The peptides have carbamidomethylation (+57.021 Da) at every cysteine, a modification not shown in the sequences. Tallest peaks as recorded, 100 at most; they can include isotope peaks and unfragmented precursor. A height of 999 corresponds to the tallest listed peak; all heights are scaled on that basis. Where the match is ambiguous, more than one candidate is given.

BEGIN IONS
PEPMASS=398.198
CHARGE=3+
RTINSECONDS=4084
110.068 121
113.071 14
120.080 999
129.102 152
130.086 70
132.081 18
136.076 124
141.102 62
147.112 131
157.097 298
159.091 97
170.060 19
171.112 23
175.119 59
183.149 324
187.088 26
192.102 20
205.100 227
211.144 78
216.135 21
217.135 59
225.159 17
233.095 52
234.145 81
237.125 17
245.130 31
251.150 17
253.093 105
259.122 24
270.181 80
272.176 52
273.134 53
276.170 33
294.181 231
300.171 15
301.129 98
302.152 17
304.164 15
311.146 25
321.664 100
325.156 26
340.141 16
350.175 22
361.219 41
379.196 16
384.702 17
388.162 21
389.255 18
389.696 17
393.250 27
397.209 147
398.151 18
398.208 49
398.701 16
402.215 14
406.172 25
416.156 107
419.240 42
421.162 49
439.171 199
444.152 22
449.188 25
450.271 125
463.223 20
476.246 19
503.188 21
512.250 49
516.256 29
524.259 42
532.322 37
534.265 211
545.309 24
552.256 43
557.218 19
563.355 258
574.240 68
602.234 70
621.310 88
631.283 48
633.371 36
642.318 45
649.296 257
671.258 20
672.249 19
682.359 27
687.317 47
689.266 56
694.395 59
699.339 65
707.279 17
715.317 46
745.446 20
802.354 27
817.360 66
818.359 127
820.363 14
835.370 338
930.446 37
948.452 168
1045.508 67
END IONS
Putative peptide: FPLWDHYSK
Confidence: 99%
Chemical formula: C59H77N13O14
Explained intensity: 57%
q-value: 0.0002
From protein: Cytosol aminopeptidase (g.16878, A0A1B6FFC7)
Precursor neutral mass: 1191.572 Da
Order not fixed by the main ion series: H6-Y7
Fragment matches: imm. H (110.07), imm. F (120.08), y1-H2O (129.10), y1-NH3 (130.09), imm. Y (136.08), y1 (147.11), imm. W (159.09), int. PL-CO (183.15), int. PL (211.14), y2-H2O (216.14), a2 (217.14), y2 (234.15), b2 (245.13), int. DH (253.09), y4-NH3^2 (259.12), int. LW-CO (272.18), int. HY-CO (273.13), int. LW (300.17), int. HY (301.13), y3-H2O (379.20), int. HYS (388.16), int. DHY (416.16), int. WDH (439.17), int. DHYS (503.19), int. PLWD (512.25), y4-H2O (516.26), y4 (534.27), int. LWDH (552.26), int. WDHY (602.23), y5-H2O (631.28), y5 (649.30), y6-H2O (817.36), y6 (835.37), y7-H2O (930.45), y7 (948.45), y8 (1045.51)

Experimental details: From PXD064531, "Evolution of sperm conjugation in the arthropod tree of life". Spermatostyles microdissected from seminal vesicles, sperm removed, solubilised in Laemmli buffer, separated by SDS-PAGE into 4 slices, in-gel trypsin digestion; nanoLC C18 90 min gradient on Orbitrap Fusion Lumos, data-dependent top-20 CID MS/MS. Sample conditions: organism: Cuerna striata; material: spermatostyles (pooled from several males); extract: SDS-PAGE gel slice, in-gel tryptic digest; fraction: gel slice 2. Enzyme used for proteolysis: trypsin. For these measurements the instrument was Orbitrap Fusion Lumos.